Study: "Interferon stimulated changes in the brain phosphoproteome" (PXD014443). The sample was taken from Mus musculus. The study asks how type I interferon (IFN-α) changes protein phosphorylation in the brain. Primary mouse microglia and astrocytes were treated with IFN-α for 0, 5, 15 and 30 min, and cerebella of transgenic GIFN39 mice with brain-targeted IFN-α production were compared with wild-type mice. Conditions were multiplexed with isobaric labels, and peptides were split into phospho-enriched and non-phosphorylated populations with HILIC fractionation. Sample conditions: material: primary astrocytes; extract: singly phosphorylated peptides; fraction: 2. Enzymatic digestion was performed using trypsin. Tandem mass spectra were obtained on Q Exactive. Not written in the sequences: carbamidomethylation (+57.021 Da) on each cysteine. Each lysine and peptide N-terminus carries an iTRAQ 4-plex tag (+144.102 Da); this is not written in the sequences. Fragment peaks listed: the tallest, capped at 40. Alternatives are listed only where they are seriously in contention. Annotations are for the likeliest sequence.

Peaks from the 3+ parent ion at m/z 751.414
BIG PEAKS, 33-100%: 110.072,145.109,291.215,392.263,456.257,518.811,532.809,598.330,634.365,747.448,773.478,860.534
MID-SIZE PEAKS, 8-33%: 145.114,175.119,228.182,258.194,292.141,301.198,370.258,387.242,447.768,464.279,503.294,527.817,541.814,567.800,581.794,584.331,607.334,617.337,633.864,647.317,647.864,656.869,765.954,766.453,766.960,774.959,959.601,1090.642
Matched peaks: 291.215 -> y1 +K, 392.263 -> y2 +T, 634.365 -> y4 +NQ, 747.448 -> y5 +L, 860.534 -> y6 +I, 959.601 -> y7 +V, 1090.642 -> y8 +M, 258.194 -> b1 +I, 581.794 -> b8(2+), 647.317 -> b9(2+) +M, 503.294 -> y3-NH3, 617.337 -> y4-NH3, 633.864 -> y10-H2O(2+), 773.478 -> b5-H3PO4, 387.242 -> b5-H3PO4(2+), 464.279 -> b7-H3PO4(2+), 532.809 -> b8-H3PO4(2+), 598.330 -> b9-H3PO4(2+), 647.864 -> b10-H3PO4(2+), 292.141 -> internal PGH, 110.072 -> imm H, 145.109 -> cleaved tag
Plausible peptides:
  ISSKS[Phospho]PGHMVILNQTK (prob. 50%)
  IS[Phospho]SKSPGHMVILNQTK (prob. 25%)
  ISS[Phospho]KSPGHMVILNQTK (prob. 20%)
Protein: SAFB-like transcription modulator (Sltm, Q8CH25); Protein's organism: Mus musculus; Measured neutral mass: 2251.220 Da